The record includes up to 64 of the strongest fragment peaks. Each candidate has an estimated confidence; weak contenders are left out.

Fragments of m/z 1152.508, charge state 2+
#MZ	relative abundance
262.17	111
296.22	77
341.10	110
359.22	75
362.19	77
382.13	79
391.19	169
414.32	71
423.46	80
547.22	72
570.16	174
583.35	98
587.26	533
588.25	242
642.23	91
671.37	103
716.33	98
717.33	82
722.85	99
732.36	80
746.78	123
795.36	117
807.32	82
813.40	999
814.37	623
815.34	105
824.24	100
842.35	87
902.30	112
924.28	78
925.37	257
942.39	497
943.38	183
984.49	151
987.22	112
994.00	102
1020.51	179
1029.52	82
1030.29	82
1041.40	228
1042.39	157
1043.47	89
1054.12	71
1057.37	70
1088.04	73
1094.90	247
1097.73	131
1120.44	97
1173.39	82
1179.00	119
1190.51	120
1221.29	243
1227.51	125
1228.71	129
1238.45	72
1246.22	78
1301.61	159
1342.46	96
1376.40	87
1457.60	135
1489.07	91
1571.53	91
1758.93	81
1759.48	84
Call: STQETWDDNWVEPEPVESR
Certainty: 99%
Not ruled out: none
Calculated monoisotopic mass: 2302.9978 Da
Bonds covered: 10 of 18
Protein match: PRC-barrel (Tery_1550, Q115J4)
Residues: 220-238
Taxon: Trichodesmium erythraeum
Neutral mass: 2303.001 Da
Stretches of unproven order: S1-T5, W6-D8, P15-V16, S18-R19
Ions assigned: {"813.40": "y(7)", "814.37": "y(7) isotope", "587.26": "y(5)", "942.39": "y(8)", "925.37": "y(8)-NH3", "588.25": "y(5) isotope", "1041.40": "y(9)", "943.38": "y(8) isotope", "570.16": "y(5)-NH3", "391.19": "y(3)", "1042.39": "y(9) isotope", "1227.51": "y(10)", "795.36": "y(7)-H2O", "262.17": "y(2)", "671.37": "y(11)^2", "716.33": "y(6)", "1571.53": "b(13)-NH3 or y(13)", "924.28": "y(8)-H2O", "547.22": "b(5)"}

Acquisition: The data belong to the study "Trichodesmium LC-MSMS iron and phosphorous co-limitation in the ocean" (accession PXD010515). The sample under study is from Trichodesmium erythraeum IMS101. Sample details: strain: IMS101. Digestion: trypsin. Measured on Orbitrap Fusion. Expect fragment mass errors of up to 0.5 m/z.